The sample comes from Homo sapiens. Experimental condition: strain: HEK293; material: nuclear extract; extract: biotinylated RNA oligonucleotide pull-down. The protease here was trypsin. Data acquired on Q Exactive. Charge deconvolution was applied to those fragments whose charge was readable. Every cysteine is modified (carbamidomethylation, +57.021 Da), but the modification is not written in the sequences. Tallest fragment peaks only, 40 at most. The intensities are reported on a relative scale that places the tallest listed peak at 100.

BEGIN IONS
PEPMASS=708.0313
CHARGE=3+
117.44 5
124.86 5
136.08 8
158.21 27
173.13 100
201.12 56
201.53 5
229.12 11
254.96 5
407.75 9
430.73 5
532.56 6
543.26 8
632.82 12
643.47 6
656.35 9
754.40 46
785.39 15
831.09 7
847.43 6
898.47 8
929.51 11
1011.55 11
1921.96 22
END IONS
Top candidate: SILDADPEAQALLEISGHSR
Confidence: 90%
Chemical formula: C90H148N26O33
Share of listed intensity explained: 72%
Taxon: Homo sapiens
Measured neutral mass: 2121.072 Da
Stretches of unproven order: S1-I2, L3-D4, A5-D6, P7-A11, S16-R20
Assignments:
- 173.13: a2
- 201.12: b2
- 229.12: int. LD
- 543.26: y5
- 656.35: y6
- 754.40: y14++
- 785.39: y7
- 847.43: y16++
- 898.47: y8
- 1011.55: y9
- 1921.96: y18